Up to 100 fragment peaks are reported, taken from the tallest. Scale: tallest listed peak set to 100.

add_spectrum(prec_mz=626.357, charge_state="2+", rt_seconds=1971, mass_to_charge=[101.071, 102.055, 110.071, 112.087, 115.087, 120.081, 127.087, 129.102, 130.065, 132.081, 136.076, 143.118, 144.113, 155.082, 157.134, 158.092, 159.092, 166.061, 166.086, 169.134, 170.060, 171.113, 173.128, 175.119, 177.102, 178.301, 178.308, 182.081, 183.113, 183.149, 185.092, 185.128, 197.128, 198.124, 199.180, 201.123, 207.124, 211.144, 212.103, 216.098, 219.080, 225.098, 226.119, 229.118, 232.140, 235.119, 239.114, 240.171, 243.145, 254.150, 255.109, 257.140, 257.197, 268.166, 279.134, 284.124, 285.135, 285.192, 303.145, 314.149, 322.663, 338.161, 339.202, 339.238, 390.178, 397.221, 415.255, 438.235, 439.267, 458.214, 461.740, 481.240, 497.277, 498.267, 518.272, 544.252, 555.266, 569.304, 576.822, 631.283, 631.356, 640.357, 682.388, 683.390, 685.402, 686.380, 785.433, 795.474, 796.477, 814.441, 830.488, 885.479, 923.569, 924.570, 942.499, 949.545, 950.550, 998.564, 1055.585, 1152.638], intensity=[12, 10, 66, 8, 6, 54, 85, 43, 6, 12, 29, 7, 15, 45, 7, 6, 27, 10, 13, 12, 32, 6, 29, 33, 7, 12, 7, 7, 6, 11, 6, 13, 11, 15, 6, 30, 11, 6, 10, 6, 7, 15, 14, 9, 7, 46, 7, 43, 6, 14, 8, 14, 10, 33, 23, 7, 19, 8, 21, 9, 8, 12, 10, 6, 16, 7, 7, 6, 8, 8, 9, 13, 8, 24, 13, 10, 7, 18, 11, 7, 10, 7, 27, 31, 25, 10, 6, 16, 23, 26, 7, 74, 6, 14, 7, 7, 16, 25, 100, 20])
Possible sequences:
#1 VPGLAENRPSVL - 99%
Modifications: none
Formula: C55H94N16O17
Bond coverage: 7 of 11
Species: Scylla paramamosain
Neutral mass: 1250.699 Da
Fragment assignments: 102.06 [immonium E] | 112.09 [immonium R-NH3] | 169.13 [a2] | 197.13 [b2] | 254.15 [b3] | 415.26 [y4] | 576.82 [y11++] | 685.40 [y6] | 814.44 [y7] | 885.48 [y8] | 998.56 [y9] | 1055.59 [y10] | 1152.64 [y11]

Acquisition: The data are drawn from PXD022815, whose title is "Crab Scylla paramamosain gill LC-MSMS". In terms of species, the sample is from Scylla paramamosain. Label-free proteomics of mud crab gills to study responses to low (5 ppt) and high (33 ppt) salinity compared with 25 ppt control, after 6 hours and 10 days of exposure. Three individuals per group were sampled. The proteins underwent trypsin digestion. Tandem mass spectra were obtained on Orbitrap Fusion Lumos by means of HCD fragmentation.